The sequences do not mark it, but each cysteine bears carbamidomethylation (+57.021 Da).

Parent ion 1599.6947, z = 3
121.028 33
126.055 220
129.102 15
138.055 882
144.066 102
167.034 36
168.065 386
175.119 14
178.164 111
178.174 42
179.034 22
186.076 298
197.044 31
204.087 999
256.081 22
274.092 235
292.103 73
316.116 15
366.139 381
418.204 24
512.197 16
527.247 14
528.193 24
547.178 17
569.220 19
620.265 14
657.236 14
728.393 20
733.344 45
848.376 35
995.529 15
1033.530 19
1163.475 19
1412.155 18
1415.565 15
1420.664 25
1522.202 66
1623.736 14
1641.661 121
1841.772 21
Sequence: TVNSLNVSAISIPEHDEADDISDENR plus an N-glycan near 1956 Da; its composition is open, taking the precursor as the M+1 isotope peak [very likely, 90%]
Neutral mass: 4796.062 Da
Peak assignments: 138.055 is HexNAc fragment oxonium | 144.066 is HexNAc fragment oxonium | 168.065 is HexNAc-2H2O oxonium | 175.119 is y1 | 186.076 is HexNAc-H2O oxonium | 204.087 is HexNAc oxonium | 316.116 is int DEA | 366.139 is HexHexNAc oxonium | 418.204 is y3 | 512.197 is HexHexNAcFuc oxonium | 528.193 is Hex2HexNAc oxonium | 620.265 is y5 | 728.393 is b7 | 733.344 is y6 | 848.376 is y7 | 1163.475 is y10 | 1415.565 is y12 | 1420.664 is Y0++ | 1522.202 is Y1++ | 1623.736 is Y2++ | 1641.661 is y14 | 1841.772 is y16

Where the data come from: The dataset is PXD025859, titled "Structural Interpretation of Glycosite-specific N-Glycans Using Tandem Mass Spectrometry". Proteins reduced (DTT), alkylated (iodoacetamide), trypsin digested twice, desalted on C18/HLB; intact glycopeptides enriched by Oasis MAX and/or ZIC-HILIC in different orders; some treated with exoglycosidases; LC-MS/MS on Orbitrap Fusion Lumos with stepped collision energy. Sample conditions: organism: Mus musculus; material: brain; treatment: untreated; extract: C18 desalting, MAX then HILIC glycopeptide enrichment. The digesting enzyme was trypsin. Fragmentation by HCD; spectra measured on Orbitrap Fusion Lumos.